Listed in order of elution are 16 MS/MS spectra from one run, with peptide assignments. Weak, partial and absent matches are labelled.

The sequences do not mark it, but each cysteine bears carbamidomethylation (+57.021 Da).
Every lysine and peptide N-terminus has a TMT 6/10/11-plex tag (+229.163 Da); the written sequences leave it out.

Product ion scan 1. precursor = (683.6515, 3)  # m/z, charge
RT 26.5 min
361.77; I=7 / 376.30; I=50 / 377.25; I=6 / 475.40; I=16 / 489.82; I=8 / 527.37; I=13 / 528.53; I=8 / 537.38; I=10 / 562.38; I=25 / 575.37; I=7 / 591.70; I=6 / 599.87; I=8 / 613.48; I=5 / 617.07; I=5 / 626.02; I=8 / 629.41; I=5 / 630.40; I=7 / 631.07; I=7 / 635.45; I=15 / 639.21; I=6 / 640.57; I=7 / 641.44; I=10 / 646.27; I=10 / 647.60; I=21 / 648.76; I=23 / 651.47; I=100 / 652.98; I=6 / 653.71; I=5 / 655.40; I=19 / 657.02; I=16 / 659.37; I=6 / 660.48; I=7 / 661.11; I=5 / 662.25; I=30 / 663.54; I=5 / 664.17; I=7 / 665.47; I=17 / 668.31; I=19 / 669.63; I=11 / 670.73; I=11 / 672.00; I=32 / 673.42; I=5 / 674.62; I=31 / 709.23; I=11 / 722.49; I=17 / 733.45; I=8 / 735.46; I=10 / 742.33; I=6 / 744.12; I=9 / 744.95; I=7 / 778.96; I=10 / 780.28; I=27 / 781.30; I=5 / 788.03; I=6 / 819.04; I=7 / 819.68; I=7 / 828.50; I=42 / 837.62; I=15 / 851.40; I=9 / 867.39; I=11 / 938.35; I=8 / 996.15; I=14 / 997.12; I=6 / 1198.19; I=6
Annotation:
y1: 376.30
y2: 475.40
y3: 562.38
y4: 722.49
y4++: 361.77
y5: 851.40
y6: 938.35
y7++: 527.37
y9++: 635.45
b4: 709.23
b5: 780.28
b6: 867.39
b9++: 599.87
b11++: 744.12
b12++: 788.03
b13++: 837.62
b7-H2O++: 489.82
b10-H2O++: 655.40
b11-H2O++: 735.46
b12-H2O++: 778.96
b13-H2O++: 828.50
y1 isotope: 377.25
b5 isotope: 781.30
Candidate sequences:
* CTSMASEN(+0.98)SECSVK (prob. 95%)
Molecular formula: C75[13C]8H139N19[15N]2O32S3
Monoisotopic mass: 2047.9266 Da
Precursor error: +2.9 ppm
From protein: Colipase (CLPS, P04118)
Protein positions: 56-69

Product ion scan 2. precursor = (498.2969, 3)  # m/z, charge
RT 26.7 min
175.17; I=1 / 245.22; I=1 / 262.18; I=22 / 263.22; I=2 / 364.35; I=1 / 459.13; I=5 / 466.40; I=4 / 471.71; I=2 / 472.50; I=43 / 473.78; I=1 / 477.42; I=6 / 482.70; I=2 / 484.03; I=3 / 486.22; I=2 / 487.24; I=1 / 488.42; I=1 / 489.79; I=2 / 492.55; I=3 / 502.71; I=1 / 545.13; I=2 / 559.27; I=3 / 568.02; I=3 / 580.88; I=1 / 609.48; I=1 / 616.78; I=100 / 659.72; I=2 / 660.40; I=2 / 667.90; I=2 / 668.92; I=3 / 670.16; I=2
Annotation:
y2: 262.18
b4++: 459.13
b7++: 616.78
precursor-H2O+++: 492.55
Candidate sequences:
* KSLESIN(+0.98)SR (prob. 85%)
Molecular formula: C58[13C]8H115N15[15N]2O21
Monoisotopic mass: 1491.8663 Da
Precursor error: +1.8 ppm
From protein: Large ribosomal subunit protein eL30 (RPL30, P62888)
Protein positions: 9-17

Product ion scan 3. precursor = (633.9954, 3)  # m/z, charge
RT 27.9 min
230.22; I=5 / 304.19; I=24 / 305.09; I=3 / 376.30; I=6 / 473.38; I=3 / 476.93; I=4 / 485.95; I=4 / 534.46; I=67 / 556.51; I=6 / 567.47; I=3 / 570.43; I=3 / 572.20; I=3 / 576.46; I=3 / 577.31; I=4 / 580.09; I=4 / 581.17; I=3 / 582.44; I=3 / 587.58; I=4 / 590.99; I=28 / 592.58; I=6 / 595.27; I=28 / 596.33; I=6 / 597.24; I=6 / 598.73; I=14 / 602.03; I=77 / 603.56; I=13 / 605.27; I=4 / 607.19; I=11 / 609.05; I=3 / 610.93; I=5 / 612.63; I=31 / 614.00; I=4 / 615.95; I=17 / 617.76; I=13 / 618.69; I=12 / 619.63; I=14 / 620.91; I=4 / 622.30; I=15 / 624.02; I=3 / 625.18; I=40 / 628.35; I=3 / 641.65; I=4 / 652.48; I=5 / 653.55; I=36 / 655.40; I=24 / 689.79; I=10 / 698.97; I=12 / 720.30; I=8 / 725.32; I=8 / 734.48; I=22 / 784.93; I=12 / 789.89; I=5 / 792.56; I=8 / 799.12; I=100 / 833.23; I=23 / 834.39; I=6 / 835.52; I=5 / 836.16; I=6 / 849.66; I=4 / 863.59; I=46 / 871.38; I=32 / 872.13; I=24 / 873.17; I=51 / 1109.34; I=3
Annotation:
y2: 304.19
y6: 720.30
y7: 833.23
y9++: 653.55
y11++: 792.56
b3: 595.27
b5++: 534.46
b7++: 655.40
b8++: 698.97
b9++: 734.48
b10++: 799.12
b11++: 863.59
b8-H2O++: 689.79
b9-H2O++: 725.32
b6++ or y5: 590.99
b3 isotope: 596.33
y7 isotope: 834.39
Candidate sequences:
* SYN(+0.98)KDLESAEER (prob. 99%)
Molecular formula: C75[13C]8H132N18[15N]2O30
Monoisotopic mass: 1898.9627 Da
Precursor error: +0.9 ppm
From protein: 26S proteasome non-ATPase regulatory subunit 3 (PSMD3, O43242)
Protein positions: 500-511

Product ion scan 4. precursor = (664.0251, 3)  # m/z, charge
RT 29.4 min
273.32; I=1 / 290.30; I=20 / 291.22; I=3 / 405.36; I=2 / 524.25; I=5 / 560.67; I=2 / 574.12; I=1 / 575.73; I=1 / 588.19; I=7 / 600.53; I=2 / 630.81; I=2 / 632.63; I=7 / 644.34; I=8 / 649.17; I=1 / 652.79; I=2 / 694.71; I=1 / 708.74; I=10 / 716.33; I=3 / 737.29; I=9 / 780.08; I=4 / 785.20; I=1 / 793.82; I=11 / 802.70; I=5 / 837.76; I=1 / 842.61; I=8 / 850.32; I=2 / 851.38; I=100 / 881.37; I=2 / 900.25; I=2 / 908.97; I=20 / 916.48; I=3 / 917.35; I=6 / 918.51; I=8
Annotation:
y2: 290.30
y10++: 716.33
b5++: 524.25
b6++: 588.19
b8++: 708.74
b9++: 737.29
b10++: 793.82
b11++: 851.38
b12++: 908.97
Candidate sequences:
* SNEKEQLQGLN(+0.98)DR (prob. 75%)
* SN(+0.98)EKEQLQGLNDR (prob. 15%)
* SNEKEQLQ(+0.98)GLNDR (prob. 5%)
From protein: Neurofilament medium polypeptide (NEFM, P07197)
Protein positions: 99-111

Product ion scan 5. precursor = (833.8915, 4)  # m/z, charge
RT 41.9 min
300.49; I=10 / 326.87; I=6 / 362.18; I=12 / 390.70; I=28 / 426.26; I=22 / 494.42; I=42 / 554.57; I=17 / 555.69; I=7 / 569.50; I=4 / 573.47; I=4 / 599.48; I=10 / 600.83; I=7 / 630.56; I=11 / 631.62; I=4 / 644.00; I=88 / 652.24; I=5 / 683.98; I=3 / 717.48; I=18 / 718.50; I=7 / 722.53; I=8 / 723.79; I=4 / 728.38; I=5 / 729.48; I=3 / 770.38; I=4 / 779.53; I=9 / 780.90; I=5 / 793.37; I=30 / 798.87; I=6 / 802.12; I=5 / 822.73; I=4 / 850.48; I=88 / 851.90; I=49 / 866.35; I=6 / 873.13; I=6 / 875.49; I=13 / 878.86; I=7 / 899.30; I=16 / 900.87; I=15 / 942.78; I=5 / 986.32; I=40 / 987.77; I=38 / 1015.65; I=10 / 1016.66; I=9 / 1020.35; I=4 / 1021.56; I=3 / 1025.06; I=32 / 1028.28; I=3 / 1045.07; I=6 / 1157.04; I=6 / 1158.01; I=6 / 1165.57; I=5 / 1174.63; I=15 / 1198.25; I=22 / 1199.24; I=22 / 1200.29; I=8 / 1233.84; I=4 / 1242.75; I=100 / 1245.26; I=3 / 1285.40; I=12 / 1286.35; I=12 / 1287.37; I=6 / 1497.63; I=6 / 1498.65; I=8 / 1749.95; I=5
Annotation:
y5: 573.47
y6: 630.56
y7: 717.48
y10: 986.32
y13: 1285.40
y19++: 942.78
y23++: 1157.04
b4: 554.57
b6: 722.53
b7: 779.53
b20-H2O++: 1015.65
b4 isotope: 555.69
y6 isotope: 631.62
y7 isotope: 718.50
y13 isotope: 1286.35
Candidate sequences:
* GPP(+15.99)GPAGAP(+15.99)GPQGFQGNP(+15.99)GEP(+15.99)GEP(+15.99)GVSGP(+15.99)MGPR (prob. 25%)
* GP(+15.99)PGPAGAP(+15.99)GPQGFQGNP(+15.99)GEP(+15.99)GEP(+15.99)GVSGPM(+15.99)GPR (prob. 10%)

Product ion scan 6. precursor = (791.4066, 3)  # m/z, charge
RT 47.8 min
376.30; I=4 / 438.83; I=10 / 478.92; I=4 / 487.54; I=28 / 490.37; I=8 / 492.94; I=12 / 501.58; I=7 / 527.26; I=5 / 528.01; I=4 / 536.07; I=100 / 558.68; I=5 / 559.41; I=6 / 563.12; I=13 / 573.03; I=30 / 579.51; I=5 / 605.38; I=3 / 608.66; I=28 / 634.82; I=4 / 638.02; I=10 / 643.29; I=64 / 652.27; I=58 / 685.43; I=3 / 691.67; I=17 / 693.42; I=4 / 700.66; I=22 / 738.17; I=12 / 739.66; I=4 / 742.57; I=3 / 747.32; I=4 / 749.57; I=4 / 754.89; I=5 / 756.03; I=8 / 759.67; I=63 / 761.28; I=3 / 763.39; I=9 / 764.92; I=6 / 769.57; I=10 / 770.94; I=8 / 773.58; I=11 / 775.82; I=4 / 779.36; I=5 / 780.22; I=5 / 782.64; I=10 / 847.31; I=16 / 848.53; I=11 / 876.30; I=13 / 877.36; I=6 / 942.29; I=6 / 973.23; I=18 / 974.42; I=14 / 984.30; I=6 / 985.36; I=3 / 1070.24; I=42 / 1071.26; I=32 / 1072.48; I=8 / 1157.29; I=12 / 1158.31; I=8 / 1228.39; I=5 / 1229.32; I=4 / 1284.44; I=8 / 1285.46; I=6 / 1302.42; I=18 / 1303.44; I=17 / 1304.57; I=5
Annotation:
y2: 490.37
y5: 779.36
y6: 876.30
y6++: 438.83
y7: 973.23
y8: 1070.24
y8++: 536.07
y9: 1157.29
y10: 1228.39
y12++: 763.39
b6: 847.31
b7: 984.30
b7++: 492.94
b8++: 573.03
b9++: 608.66
b10: 1302.42
b10++: 652.27
b11++: 700.66
y5-H2O: 761.28
b10-H2O: 1284.44
b10-NH3++ or b10-H2O++: 643.29
b11-NH3++ or b11-H2O++: 691.67
y6 isotope: 877.36
y7 isotope: 974.42
b7 isotope: 985.36
y8 isotope: 1071.26
y9 isotope: 1158.31
y10 isotope: 1229.32
b10 isotope: 1303.44
Candidate sequences:
* GVNTVFHCASPPPSSN(+0.98)NK (prob. 90%)
* GVNTVFHCASPPPSSNN(+0.98)K (prob. 5%)
Molecular formula: C97[13C]8H164N26[15N]2O32S
Monoisotopic mass: 2371.1996 Da
Precursor error: -0.7 ppm
From protein: Sterol-4-alpha-carboxylate 3-dehydrogenase, decarboxylating (NSDHL, Q15738)
Protein positions: 97-114

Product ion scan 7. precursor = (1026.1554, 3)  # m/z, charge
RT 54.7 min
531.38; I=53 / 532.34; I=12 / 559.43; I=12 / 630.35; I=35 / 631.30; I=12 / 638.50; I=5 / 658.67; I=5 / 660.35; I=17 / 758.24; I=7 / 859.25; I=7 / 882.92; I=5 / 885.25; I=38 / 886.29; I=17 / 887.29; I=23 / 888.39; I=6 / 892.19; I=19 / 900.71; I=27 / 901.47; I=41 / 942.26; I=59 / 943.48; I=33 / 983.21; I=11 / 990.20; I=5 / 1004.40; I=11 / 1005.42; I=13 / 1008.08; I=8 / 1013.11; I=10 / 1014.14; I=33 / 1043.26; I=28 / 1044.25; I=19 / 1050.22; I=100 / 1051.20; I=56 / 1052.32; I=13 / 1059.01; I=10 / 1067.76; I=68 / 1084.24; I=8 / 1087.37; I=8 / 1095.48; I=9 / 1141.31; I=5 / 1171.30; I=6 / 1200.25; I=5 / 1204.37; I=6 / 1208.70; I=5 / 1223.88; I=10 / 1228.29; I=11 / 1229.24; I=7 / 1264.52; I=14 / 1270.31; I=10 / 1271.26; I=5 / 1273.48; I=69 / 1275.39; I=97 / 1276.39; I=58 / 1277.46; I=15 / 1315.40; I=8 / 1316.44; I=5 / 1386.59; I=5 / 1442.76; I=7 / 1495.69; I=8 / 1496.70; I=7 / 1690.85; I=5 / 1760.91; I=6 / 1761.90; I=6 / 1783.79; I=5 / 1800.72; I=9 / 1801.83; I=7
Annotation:
y6: 660.35
y8: 885.25
y9: 942.26
y10: 1043.26
y11: 1171.30
y12: 1228.29
y13: 1315.40
y14: 1386.59
y15++: 758.24
y18: 1800.72
y18++: 900.71
y21++: 1013.11
y24++: 1223.88
b4: 630.35
b6: 887.29
b7: 1050.22
b9: 1204.37
b10: 1275.39
b15: 1760.91
b19++: 1067.76
b22++: 1208.70
b23++: 1273.48
y21-H2O++: 1004.40
a6: 859.25
y5 or a3: 531.38
y18-NH3++ or y18-H2O++: 892.19
b4 isotope: 631.30
y8 isotope: 886.29
b6 isotope: 888.39
y10 isotope: 1044.25
b7 isotope: 1051.20
y12 isotope: 1229.24
b10 isotope: 1276.39
y13 isotope: 1316.44
b15 isotope: 1761.90
y18 isotope: 1801.83
Candidate sequences:
* VTEAPCYPGAPSTEASGQTGPQEPTSAR isolated at M+1 (prob. 60%)
* VTEAPCYPGAPSTEASGQTGPQ(+0.98)EPTSAR (prob. 15%)
* VTEAPCYPGAPSTEASGQ(+0.98)TGPQEPTSAR (prob. 10%)

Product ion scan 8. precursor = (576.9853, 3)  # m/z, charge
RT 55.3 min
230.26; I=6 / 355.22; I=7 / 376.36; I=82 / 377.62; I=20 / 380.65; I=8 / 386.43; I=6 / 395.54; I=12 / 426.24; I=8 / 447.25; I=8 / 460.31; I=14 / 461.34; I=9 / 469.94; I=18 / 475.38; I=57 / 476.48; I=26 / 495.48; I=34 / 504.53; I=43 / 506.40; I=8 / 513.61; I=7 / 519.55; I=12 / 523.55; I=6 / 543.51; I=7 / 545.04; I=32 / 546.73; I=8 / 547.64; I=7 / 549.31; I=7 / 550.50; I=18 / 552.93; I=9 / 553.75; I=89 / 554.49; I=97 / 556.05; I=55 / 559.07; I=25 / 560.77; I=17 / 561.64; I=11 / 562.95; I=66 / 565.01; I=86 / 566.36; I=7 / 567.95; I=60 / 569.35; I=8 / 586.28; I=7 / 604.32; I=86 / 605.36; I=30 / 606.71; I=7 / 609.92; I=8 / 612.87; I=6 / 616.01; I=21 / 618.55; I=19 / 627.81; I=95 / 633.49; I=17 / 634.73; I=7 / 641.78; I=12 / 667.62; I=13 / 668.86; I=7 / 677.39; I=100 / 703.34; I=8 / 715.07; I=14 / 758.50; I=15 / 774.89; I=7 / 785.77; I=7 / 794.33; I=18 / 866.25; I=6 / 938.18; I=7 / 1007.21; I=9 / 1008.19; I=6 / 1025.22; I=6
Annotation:
y1: 376.36
y2: 475.38
y3: 604.32
y4: 703.34
y5++: 395.54
b2: 506.40
b4: 794.33
b5++: 426.24
b6++: 469.94
b8++: 562.95
y3-H2O: 586.28
b7-H2O++: 504.53
b8-H2O++: 553.75
b9-H2O++: 618.55
y3 isotope: 605.36
Candidate sequences:
* YLCQGSSVEVK isolated at M+1 (prob. 98%)
Molecular formula: C70[13C]8H128N16[15N]2O23S
Monoisotopic mass: 1726.9330 Da
From protein: Cullin-7 (CUL7, Q14999)
Protein positions: 826-836

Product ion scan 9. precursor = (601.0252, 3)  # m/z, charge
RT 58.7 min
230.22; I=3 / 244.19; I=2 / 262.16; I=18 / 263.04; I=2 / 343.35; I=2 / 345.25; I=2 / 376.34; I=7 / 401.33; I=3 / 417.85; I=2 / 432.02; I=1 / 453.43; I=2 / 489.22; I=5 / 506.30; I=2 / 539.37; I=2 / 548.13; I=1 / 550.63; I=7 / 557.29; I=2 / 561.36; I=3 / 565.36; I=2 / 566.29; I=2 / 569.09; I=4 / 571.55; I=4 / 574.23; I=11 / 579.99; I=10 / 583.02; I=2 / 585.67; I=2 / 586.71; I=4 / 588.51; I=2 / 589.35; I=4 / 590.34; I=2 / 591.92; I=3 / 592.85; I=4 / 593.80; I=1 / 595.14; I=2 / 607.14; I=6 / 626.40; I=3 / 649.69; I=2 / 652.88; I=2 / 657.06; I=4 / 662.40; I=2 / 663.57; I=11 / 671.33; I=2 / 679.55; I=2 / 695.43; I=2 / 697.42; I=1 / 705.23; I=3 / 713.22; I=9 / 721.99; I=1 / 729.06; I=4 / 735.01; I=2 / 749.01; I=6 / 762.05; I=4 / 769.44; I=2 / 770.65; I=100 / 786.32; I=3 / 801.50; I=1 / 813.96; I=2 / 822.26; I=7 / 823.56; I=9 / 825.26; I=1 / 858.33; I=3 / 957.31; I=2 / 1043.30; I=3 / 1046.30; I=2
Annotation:
y2: 262.16
y5: 589.35
y11++: 729.06
b1: 345.25
b3++: 401.33
b7++: 607.14
b8++: 663.57
b9++: 713.22
b10++: 770.65
Candidate sequences:
* DVKPSNILVN(+0.98)SR (prob. 90%)
* DVKPSN(+0.98)ILVNSR (prob. 5%)
Molecular formula: C73[13C]8H139N19[15N]2O24
Monoisotopic mass: 1800.0511 Da
Precursor error: +1.5 ppm

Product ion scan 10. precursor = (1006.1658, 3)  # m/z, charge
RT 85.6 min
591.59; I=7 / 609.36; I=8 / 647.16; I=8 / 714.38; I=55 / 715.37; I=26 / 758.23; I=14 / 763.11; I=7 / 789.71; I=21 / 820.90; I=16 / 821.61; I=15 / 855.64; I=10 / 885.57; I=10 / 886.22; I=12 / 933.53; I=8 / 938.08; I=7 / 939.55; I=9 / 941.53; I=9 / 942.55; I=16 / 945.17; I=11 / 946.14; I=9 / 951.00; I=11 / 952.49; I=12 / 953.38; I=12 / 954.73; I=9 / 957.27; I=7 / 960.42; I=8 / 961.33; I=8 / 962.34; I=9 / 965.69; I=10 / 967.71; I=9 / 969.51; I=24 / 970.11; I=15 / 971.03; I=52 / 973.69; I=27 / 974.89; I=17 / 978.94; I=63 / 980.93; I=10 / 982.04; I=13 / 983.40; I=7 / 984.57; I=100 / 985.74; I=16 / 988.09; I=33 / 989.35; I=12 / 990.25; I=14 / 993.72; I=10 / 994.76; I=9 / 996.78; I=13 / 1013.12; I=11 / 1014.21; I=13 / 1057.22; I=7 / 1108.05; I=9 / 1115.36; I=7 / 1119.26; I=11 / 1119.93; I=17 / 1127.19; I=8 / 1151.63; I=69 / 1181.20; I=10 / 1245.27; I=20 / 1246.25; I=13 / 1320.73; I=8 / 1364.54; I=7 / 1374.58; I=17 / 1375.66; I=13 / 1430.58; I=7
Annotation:
y4: 714.38
y10: 1374.58
y14++: 886.22
y15++: 954.73
b13++: 821.61
b15++: 945.17
b19++: 1151.63
b7-H2O: 961.33
b7-NH3: 962.34
y10 isotope: 1375.66
Candidate sequences:
* M(+15.99)CLSANGEHPSLVSCNPSDPLQK isolated at M+1 (prob. 65%)

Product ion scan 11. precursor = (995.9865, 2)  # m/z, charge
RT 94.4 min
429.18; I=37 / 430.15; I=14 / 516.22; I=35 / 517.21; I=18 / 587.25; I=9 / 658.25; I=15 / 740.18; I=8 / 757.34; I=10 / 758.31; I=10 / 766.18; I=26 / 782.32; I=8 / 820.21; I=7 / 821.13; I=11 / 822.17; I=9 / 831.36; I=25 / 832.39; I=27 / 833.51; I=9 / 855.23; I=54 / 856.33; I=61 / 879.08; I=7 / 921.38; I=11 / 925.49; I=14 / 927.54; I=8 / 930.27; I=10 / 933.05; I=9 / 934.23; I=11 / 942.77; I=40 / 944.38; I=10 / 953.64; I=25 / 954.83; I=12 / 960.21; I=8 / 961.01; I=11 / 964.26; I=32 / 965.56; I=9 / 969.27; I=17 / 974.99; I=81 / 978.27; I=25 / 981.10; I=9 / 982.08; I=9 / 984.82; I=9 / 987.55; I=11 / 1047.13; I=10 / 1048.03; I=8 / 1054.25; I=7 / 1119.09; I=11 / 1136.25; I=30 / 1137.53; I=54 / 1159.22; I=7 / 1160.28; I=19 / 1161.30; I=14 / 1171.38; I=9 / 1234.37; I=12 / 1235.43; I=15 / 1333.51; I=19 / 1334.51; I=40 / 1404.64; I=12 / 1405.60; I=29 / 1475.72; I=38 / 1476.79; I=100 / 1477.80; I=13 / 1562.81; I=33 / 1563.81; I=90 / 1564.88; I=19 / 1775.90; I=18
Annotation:
y4: 429.18
y5: 516.22
y6: 587.25
y7: 658.25
y8: 757.34
y10: 942.77
y12: 1136.25
b4: 740.18
b5: 855.23
b10: 1333.51
b11: 1404.64
b12: 1475.72
b13: 1562.81
y10-NH3: 925.49
y4 isotope: 430.15
Candidate sequences:
* YFEADPPGQVAASPDPT (prob. 99%)
Molecular formula: C87[13C]4H132N19[15N]O30
Monoisotopic mass: 1989.9523 Da
Precursor error: +3.1 ppm
From protein: 5-hydroxymethyl-dUMP N-hydrolase (DNPH1, O43598)
Protein positions: 157-173

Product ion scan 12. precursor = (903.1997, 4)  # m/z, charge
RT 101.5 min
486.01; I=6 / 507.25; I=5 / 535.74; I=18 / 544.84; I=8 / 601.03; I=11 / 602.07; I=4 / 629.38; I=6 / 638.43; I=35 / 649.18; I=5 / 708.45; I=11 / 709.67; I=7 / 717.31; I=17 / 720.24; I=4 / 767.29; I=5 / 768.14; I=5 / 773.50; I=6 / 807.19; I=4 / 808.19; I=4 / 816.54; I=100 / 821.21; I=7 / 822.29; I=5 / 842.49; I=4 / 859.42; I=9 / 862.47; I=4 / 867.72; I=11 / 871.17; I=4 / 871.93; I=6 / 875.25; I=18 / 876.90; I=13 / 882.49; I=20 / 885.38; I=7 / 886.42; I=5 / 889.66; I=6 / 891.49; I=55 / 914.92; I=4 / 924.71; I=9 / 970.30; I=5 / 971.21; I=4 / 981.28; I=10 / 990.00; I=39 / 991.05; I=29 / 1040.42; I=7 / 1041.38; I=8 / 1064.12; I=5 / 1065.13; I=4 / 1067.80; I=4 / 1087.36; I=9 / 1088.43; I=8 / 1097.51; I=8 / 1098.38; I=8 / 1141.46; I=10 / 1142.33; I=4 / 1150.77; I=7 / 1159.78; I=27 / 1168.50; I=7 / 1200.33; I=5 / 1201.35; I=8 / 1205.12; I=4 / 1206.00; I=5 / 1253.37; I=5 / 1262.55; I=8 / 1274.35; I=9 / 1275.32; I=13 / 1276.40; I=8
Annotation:
y5: 649.18
y6: 720.24
y11: 1274.35
y18++: 990.00
y19++: 1040.42
y20++: 1097.51
y21++: 1141.46
y22++: 1205.12
b9: 1087.36
b10++: 601.03
b12++: 708.45
b9 isotope: 1088.43
Candidate sequences:
* APVSSTESVIQSNTPTPPPSQPLNETAEEESR isolated at M+1 (prob. 65%)
* APVSSTESVIQSNTPTPPPSQPLN(+0.98)ETAEEESR (prob. 15%)

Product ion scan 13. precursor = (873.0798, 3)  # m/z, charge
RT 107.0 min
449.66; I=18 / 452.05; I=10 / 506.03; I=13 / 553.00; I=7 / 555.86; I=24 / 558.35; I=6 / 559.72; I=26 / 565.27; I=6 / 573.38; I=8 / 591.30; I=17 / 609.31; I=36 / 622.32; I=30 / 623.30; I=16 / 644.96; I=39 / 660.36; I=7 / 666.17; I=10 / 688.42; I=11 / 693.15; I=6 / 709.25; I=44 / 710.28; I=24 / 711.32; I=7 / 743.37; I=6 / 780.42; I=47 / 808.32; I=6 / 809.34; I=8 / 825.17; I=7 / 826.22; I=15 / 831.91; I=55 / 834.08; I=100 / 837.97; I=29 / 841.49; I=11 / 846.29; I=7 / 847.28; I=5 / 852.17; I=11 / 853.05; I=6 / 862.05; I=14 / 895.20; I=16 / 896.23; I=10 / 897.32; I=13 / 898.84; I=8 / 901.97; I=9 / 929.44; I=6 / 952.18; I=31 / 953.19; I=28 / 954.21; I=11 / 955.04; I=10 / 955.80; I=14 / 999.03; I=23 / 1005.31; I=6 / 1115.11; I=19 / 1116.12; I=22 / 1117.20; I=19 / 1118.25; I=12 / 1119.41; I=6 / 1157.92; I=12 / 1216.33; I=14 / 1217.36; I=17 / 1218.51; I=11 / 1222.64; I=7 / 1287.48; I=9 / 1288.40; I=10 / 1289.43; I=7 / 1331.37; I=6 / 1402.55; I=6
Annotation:
y4: 565.27
y6: 709.25
y7: 895.20
y8: 952.18
y9: 1115.11
y11++: 666.17
b3: 573.38
b4: 660.36
b9: 1216.33
b10: 1287.48
b14++: 862.05
b19++: 1157.92
y10++ or y5: 622.32
y6 isotope: 710.28
y7 isotope: 896.23
Candidate sequences:
* LTESP(+15.99)CALVASQYGWSGNM(+15.99)ER (prob. 70%)

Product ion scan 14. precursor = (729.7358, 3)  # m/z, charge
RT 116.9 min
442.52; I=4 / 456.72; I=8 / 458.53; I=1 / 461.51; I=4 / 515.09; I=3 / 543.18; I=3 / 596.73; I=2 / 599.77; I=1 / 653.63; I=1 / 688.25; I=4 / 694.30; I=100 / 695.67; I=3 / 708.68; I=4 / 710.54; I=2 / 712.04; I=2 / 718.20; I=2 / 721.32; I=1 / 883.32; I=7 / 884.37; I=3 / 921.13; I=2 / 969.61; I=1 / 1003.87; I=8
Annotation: no assignments
Candidate sequences: no reliable match

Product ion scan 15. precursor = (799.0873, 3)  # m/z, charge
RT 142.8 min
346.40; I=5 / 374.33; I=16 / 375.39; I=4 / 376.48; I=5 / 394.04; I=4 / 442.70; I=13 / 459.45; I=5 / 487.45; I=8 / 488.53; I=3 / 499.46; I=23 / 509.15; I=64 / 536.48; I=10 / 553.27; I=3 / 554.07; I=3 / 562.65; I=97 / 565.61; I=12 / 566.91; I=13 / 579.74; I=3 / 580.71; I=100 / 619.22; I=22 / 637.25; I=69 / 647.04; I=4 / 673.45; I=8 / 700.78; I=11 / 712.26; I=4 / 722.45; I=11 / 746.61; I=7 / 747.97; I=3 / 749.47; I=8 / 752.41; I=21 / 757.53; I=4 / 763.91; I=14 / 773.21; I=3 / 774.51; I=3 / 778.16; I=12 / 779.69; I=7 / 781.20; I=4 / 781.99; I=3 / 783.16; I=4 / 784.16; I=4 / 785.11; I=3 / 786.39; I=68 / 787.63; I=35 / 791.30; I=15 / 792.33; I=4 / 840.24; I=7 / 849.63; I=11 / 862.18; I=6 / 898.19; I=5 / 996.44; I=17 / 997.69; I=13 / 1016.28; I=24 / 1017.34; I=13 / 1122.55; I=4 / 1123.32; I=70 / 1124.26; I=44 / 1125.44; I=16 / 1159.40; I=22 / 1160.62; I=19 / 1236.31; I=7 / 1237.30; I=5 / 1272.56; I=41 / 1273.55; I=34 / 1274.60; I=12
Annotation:
y7: 1123.32
y7++: 562.65
y8: 1236.31
y8++: 619.22
y9++: 700.78
b6: 786.39
b8: 996.44
b9: 1159.40
b9++: 580.71
b10: 1272.56
b10++: 637.25
y7 isotope: 1124.26
y8 isotope: 1237.30
b10 isotope: 1273.55
Candidate sequences:
* AGDTVIPLYIP(+15.99)QCGECK (prob. 65%)

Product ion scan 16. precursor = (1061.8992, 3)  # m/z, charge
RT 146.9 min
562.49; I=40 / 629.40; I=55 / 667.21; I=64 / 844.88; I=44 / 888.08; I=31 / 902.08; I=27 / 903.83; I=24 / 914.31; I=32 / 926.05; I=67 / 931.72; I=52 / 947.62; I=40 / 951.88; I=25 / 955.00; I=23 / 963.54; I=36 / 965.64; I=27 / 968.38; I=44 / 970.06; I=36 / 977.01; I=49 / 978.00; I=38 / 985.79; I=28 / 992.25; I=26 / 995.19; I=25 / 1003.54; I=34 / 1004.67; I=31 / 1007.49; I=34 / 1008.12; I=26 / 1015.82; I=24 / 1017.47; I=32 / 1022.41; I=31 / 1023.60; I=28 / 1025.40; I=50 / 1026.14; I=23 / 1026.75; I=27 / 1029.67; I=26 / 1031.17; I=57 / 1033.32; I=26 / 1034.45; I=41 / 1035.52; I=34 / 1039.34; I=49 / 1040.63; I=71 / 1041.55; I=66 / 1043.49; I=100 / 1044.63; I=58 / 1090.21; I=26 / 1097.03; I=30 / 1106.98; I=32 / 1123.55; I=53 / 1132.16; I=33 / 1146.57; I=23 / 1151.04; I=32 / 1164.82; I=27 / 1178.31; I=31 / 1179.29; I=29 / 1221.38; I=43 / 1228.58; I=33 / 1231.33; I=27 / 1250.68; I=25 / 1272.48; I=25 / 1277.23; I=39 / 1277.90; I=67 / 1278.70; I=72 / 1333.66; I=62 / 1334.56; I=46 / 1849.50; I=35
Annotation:
y5: 629.40
b5: 1123.55
b5++: 562.49
b7: 1333.66
b10++: 844.88
b12++: 977.01
b14++: 1106.98
b16++: 1228.58
b17++: 1277.90
b7 isotope: 1334.56
Candidate sequences:
* EKPYFPIPEEYTFIQNVPLEDR isolated at M+1 (prob. 30%)

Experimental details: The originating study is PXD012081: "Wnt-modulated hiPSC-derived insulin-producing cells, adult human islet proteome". The sample was prepared from Homo sapiens. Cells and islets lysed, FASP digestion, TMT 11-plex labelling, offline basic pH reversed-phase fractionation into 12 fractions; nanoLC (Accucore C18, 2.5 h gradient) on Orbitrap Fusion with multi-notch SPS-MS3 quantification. Conditions of this sample: run type: fraction series; material: hiPSC-derived pancreatic endocrine cells and adult pancreatic islets (mixed in TMT pool); extract: basic pH reversed-phase peptide fraction. The peptides come from proteins digested with trypsin. How were the spectra acquired? On Orbitrap Fusion, using CID. MS2 resolution: low (0.5 m/z tolerance).